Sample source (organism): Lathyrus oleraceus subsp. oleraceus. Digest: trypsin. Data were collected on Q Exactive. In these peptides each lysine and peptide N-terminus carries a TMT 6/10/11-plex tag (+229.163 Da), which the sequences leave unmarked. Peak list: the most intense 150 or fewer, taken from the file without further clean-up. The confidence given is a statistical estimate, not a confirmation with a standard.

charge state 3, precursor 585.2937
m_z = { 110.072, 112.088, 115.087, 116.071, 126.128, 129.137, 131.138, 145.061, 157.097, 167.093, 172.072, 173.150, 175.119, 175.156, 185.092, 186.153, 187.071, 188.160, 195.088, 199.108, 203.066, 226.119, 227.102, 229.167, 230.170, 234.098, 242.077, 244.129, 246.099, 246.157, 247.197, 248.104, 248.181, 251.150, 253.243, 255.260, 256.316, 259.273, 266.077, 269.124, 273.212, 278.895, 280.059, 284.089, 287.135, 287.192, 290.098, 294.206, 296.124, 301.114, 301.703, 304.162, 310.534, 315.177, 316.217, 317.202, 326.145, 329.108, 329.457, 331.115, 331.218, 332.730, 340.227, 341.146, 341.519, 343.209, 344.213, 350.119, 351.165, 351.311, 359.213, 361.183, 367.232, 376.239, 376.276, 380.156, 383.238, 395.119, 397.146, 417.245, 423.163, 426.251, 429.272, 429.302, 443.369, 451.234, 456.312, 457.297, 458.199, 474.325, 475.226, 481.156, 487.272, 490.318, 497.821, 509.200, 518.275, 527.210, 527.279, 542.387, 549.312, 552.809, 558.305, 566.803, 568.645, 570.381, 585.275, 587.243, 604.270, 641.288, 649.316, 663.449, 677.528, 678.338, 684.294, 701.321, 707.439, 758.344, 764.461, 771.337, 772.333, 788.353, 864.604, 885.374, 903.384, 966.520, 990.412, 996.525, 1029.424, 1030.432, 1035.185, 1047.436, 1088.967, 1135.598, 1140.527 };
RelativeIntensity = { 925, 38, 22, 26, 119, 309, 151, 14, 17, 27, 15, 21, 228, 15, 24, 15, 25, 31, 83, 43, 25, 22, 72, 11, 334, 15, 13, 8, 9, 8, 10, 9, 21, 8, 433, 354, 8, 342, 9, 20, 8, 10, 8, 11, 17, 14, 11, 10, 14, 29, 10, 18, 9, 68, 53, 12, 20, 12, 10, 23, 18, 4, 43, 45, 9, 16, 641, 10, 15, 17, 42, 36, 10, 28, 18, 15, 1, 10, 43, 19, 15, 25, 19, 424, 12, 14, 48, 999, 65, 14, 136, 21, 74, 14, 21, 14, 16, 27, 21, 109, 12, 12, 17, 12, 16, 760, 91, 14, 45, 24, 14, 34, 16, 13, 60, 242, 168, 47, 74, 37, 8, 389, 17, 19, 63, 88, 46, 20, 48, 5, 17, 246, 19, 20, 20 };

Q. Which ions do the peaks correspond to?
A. 175.119 = y1, 304.162 = y2, 361.183 = y3, 475.226 = y4, 604.270 = y5, 701.321 = y6, 351.165 = y6^2+, 788.353 = y7, 903.384 = y8, 990.412 = y9, 1047.436 = y10, 344.213 = b1, 457.297 = b2, 570.381 = b3, 707.439 = b4, 764.461 = b5, 426.251 = b6^2+, 966.520 = b7, 527.279 = b8^2+, 287.135 = y2-NH3, 458.199 = y4-NH3, 587.243 = y5-NH3, 684.294 = y6-NH3, 885.374 = y8-H2O, 1029.424 = y10-H2O, 417.245 = b6-H2O^2+, 518.275 = b8-H2O^2+, 566.803 = b9-H2O^2+, 316.217 = a1, 429.302 = a2, 542.387 = a3, 145.061 = int GS, 157.097 = int SP-CO, 167.093 = int HG-CO, 172.072 = int NG, 185.092 = int SP, 187.071 = int GE, 195.088 = int HG, 199.108 = int PE-CO, 203.066 = int SD, 227.102 = int PE, 251.150 = int IH, 290.098 = int SDS, 301.114 = int ENG, 341.146 = int PEN, 397.146 = int HGSD, 527.210 = int PENGE, 110.072 = imm H, 112.088 = imm R-NH3, 230.170 = cleaved tag, 126.128 = reporter ion, 129.137 = reporter ion, 131.138 = reporter ion, 1030.432 = y10-H2O 13C

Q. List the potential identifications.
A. NIIHGSDSPENGER
Chance of being right: 99%